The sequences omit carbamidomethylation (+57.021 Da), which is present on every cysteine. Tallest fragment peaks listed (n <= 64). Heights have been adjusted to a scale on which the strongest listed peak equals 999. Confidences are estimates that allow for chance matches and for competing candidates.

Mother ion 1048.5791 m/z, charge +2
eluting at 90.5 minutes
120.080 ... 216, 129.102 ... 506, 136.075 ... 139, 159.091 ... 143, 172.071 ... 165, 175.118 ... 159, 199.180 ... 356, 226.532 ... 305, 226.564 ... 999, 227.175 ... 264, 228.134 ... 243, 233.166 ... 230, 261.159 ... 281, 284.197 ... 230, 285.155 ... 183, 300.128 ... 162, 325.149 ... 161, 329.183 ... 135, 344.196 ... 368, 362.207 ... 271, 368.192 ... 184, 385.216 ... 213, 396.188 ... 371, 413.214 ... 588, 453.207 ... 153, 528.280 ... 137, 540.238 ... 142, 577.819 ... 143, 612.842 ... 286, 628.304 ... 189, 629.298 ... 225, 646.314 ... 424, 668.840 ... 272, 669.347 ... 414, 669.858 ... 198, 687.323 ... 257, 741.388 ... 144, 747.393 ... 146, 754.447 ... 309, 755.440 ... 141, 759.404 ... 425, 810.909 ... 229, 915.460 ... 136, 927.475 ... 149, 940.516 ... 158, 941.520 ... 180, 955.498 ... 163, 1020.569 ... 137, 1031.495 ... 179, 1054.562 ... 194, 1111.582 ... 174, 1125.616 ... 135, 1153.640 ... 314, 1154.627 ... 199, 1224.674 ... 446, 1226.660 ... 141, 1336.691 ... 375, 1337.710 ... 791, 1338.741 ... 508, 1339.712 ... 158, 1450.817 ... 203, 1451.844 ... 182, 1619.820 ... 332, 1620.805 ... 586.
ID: IIGVNKEWNVAIIGAGNLGSA (good, 90%)
Chemical formula: C94H154N26O28
Calculated monoisotopic mass: 2095.1426 Da
Error: +0.5 ppm
Backbone bonds with an ion: 9 of 20
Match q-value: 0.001
Protein match: Redox-sensing transcriptional repressor Rex (rex, H9UBS4)
Protein positions: 74-94
Termini: one end was not made by the enzyme
Stretches of unproven order: V4-E7, G14-A21
Fragment assignments:
ion	m/z
imm. W	159.091
a2	199.180
b2	227.175
b3	284.197
internal NVA	285.155
internal GAGN	300.128
y4-H2O	329.183
b11²⁺	612.842
y8-H2O	628.304
y8-NH3	629.298
y8	646.314
y9-H2O	741.388
b7	754.447
y9	759.404
b8	940.516
b8 13C	941.520
b9	1054.562
b10	1153.640
b11	1224.674
b13	1450.817

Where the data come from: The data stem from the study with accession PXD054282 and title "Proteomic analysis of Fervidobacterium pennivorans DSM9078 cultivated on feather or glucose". The analysed material came from Fervidobacterium pennivorans DSM 9078. Conditions of this sample: strain: DSM 9078; genome: CP003260. The digestion used trypsin. Data acquired on Orbitrap Exploris 480.